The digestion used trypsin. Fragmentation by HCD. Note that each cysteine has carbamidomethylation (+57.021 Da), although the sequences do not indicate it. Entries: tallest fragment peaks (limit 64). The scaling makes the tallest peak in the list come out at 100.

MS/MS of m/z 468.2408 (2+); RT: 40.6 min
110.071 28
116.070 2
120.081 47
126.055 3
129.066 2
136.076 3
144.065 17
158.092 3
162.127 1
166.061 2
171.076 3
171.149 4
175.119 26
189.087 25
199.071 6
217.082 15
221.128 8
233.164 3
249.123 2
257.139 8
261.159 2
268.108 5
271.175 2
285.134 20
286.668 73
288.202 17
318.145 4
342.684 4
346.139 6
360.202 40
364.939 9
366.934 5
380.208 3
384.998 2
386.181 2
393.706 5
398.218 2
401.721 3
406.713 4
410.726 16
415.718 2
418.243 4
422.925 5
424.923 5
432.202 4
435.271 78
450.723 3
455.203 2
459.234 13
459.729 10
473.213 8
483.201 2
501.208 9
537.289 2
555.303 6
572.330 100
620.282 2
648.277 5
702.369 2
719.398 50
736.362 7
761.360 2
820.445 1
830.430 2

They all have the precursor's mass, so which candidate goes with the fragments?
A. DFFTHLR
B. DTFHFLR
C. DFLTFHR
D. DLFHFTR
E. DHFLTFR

B, DTFHFLR. Count the b and y ions that match: 6 for A, 13 for B, 4 for C, 4 for D and 4 for E.

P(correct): 99%
Assigned peaks:
- 110.071: imm. H
- 120.081: imm. F
- 158.092: y1-NH3
- 175.119: y1
- 189.087: a2
- 199.071: b2-H2O
- 217.082: b2
- 221.128: int. TF-CO
- 233.164: int. FL-CO
- 249.123: int. TF
- 257.139: int. FH-CO
- 261.159: int. FL
- 271.175: y2-NH3
- 285.134: int. FH
- 286.668: y4(2+)
- 288.202: y2
- 346.139: b3-H2O
- 360.202: y5(2+)
- 386.181: int. TFH
- 398.218: int. HFL
- 401.721: y6-H2O(2+)
- 410.726: y6(2+)
- 418.243: y3-NH3
- 432.202: int. FHF
- 435.271: y3
- 459.234: parent-H2O(2+)
- 459.729: parent-NH3(2+)
- 473.213: a4
- 483.201: b4-H2O
- 501.208: b4
- 555.303: y4-NH3
- 572.330: y4
- 620.282: a5
- 648.277: b5
- 702.369: y5-NH3
- 719.398: y5
- 761.360: b6
- 820.445: y6